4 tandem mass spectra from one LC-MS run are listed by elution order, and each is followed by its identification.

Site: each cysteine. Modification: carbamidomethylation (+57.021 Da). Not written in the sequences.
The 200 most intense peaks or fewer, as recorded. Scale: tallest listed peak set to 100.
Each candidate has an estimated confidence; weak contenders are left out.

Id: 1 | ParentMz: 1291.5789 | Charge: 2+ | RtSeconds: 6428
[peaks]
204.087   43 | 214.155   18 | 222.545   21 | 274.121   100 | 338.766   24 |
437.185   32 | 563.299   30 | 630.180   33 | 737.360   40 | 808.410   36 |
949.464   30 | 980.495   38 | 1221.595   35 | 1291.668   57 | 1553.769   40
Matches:
#1 LCYVALDFEQEM(+15.99)STAASSSSLEK (confidence 0.90)
Bonds covered: 6 of 22 | Observed mass: 2581.143 Da
Identified fragments:
  274.121 b2
  437.185 b3
  563.299 y5
  737.360 y7
  808.410 y8
  980.495 y10

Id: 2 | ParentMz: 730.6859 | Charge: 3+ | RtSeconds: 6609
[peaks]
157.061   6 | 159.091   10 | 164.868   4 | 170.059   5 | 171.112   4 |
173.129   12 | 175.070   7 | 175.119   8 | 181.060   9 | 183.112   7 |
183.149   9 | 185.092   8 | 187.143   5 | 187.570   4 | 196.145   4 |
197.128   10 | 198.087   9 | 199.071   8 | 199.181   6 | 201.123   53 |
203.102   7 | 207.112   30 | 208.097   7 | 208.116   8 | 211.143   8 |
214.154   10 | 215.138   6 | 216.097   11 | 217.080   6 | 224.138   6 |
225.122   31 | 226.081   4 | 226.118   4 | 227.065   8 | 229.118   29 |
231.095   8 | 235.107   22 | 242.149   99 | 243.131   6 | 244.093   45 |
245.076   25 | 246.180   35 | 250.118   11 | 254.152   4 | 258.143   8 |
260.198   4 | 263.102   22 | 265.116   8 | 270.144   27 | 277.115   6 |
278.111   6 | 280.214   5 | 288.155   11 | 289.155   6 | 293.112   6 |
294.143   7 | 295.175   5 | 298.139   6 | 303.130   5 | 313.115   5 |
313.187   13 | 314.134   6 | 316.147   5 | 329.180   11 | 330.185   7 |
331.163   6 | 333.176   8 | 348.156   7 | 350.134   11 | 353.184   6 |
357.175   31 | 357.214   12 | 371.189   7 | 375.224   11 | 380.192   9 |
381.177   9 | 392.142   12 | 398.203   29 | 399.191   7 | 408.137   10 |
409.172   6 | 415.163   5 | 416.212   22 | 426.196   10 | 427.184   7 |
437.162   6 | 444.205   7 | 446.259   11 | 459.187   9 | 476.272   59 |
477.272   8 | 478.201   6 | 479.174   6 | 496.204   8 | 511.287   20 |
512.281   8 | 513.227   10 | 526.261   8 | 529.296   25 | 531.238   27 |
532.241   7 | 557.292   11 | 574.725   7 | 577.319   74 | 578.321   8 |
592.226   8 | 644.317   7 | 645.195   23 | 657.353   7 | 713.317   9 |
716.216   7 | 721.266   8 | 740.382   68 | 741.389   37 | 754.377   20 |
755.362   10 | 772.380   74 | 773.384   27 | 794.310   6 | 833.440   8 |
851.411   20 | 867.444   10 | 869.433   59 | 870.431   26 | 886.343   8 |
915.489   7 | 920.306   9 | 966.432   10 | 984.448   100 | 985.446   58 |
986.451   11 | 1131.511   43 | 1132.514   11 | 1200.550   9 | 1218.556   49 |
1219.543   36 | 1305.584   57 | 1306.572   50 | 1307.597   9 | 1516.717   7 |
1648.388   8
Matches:
#1 LQSSIQDLSSFDEYTTEVK (confidence 0.99)
Bonds covered: 16 of 18 | Protein: V-type proton ATPase subunit H (MEDL_20398, A0A8S3RBV9) | Observed mass: 2189.036 Da
Identified fragments:
  157.061 internal-SS-H2O
  173.129 internal-SI-CO
  175.070 internal-SS
  183.112 internal-SI-H2O
  185.092 internal-TT-H2O
  198.087 internal-QS-H2O
  201.123 internal-SI
  203.102 internal-TT
  207.112 internal-SF-CO
  208.116 internal-SF-CO iso1
  214.154 a2
  216.097 internal-QS
  217.080 internal-DE-CO
  224.138 b2-H2O
  225.122 b2-NH3
  227.065 internal-DE-H2O
  229.118 internal-DL
  231.095 internal-TE
  235.107 internal-SF
  242.149 b2
  244.093 internal-QD
  245.076 internal-DE
  246.180 y2
  263.102 internal-FD
  265.116 internal-YT
  270.144 internal-SSI-H2O
  288.155 internal-SSI
  293.112 internal-EY
  298.139 internal-DLS-H2O
  303.130 internal-QSS
  316.147 internal-DLS
  329.180 b3
  350.134 internal-SFD
  357.175 internal-IQD
  357.214 y3-H2O
  375.224 y3
  392.142 internal-FDE
  398.203 b4-H2O
  399.191 b4-NH3
  408.137 internal-DEY
  416.212 b4
  437.162 internal-SSFD
  444.205 internal-SIQD
  476.272 y4
  477.272 y4 iso1
  479.174 internal-SFDE
  511.287 b5-H2O
  529.296 b5
  577.319 y5
  578.321 y5 iso1
  657.353 b6
  740.382 y6
  741.389 y6 iso1
  754.377 b7-H2O
  755.362 b7-NH3
  772.380 b7
  773.384 b7 iso1
  851.411 y7-H2O
  867.444 b8-H2O
  869.433 y7
  870.431 y7 iso1
  966.432 y8-H2O
  984.448 y8
  985.446 y8 iso1
  986.451 y8 iso2
  1131.511 y9
  1132.514 y9 iso1
  1200.550 y10-H2O
  1218.556 y10
  1305.584 y11

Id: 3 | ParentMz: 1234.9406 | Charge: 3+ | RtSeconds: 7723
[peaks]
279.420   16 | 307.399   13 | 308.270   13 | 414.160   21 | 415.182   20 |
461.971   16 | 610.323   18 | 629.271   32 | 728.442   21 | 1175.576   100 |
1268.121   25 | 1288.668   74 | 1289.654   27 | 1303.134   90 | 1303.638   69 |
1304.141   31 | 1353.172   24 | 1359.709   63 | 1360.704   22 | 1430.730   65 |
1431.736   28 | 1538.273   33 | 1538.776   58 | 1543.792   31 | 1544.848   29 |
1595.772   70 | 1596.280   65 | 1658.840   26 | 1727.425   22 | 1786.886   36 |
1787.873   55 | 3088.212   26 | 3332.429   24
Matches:
#1 LADDVDLEQVASETHGHVGADLAALCSEAALQQIR (confidence 0.90)
Bonds covered: 11 of 34 | Protein: VCP (MEDL_2453, A0A8S3PVZ6) | Observed mass: 3701.800 Da
Identified fragments:
  415.182 b4
  629.271 b6
  728.442 y6
  1175.576 y10
  1288.668 y11
  1303.134 y25^2
  1303.638 y25^2 iso1
  1304.141 y25^2 iso2
  1359.709 y12
  1360.704 y12 iso1
  1430.730 y13
  1431.736 y13 iso1
  1543.792 y14
  1658.840 y15
  1786.886 y17

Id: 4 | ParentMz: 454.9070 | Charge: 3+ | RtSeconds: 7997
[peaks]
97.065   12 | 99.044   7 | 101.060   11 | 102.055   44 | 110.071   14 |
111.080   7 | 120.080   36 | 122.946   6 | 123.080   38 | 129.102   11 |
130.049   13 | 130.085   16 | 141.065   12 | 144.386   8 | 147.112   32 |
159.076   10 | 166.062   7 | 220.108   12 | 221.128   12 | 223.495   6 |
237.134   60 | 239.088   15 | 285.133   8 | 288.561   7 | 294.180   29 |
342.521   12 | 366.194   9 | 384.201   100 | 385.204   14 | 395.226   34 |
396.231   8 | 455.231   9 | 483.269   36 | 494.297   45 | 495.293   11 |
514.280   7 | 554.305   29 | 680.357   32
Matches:
#1 VHFVAEGEVTFK (confidence 0.99)
Bonds covered: 9 of 11 | Protein: HSP90B (MEDL_30224, A0A8S3SEB5) | Observed mass: 1361.699 Da
Identified fragments:
  102.055 imm. E
  110.071 imm. H
  120.080 imm. F
  129.102 y1-H2O
  130.085 y1-NH3
  147.112 y1
  237.134 b2
  285.133 internal-HF
  294.180 y2
  366.194 b3-H2O
  384.201 b3
  385.204 b3 iso1
  395.226 y3
  396.231 y3 iso1
  483.269 b4
  494.297 y4
  554.305 b5
  680.357 y6

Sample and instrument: Sample species: Mytilus edulis. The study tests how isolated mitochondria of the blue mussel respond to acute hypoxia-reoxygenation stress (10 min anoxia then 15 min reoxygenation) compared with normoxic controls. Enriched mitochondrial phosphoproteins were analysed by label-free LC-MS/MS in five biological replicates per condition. Conditions of this sample: material: digestive gland mitochondria; extract: phosphoprotein enrichment; treatment: normoxic control. Cleavage enzyme: trypsin. Tandem mass spectra were obtained on Q Exactive.